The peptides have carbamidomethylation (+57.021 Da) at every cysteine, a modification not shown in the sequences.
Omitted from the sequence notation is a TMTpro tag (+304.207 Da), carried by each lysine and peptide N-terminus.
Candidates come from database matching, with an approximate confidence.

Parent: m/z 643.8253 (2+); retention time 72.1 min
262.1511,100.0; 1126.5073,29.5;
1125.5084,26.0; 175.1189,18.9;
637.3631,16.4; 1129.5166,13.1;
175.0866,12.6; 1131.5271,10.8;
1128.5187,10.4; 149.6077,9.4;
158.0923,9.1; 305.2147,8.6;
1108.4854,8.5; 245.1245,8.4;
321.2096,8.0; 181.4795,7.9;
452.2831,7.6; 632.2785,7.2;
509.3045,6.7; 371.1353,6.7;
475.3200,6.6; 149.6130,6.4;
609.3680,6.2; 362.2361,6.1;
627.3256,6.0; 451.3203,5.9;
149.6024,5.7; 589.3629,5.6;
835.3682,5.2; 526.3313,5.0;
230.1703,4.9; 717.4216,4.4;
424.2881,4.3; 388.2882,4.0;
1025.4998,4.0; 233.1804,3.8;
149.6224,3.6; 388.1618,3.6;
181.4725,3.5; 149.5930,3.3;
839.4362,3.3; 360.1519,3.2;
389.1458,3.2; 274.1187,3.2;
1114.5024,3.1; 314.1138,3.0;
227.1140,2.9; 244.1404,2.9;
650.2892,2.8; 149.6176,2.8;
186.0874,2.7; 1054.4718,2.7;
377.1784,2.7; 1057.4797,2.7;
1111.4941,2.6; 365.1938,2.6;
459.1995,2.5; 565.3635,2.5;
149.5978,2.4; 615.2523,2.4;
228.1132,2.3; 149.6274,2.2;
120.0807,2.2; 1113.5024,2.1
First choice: FGQW(ox)ADSR, strong
Modifications: oxidation on W4
Molecular formula: C51[13C]7H84N14[15N]2O17
Theoretical neutral mass: 1285.6376 Da
Share of listed intensity explained: 48%
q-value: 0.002
Annotation:
imm F: 120.0807
y1-NH3: 158.0923
y1: 175.1189
GQ internal: 186.0874
y2-H2O: 244.1404
y2-NH3: 245.1245
y2: 262.1511
W(ox)A internal: 274.1187
intact tag: 305.2147
y3-NH3: 360.1519
y3: 377.1784
GQW(ox) internal: 388.1618
W(ox)AD internal: 389.1458
a1: 424.2881
b1: 452.2831
GQW(ox)A internal: 459.1995
b2: 509.3045
a3: 609.3680
y5-H2O: 632.2785
b3: 637.3631
y5: 650.2892
y7: 835.3682
b4: 839.4362
b6: 1025.4998

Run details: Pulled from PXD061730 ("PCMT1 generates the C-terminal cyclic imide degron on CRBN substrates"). Species listed for the study: Homo sapiens and Mus musculus. The sample: run type: fraction series; material: hippocampus; tmt channels: wild type and Crbn knockout mice (4 each); fraction: 14. Protease used: trypsin. Precursors were fragmented using HCD; instrument: Orbitrap Eclipse.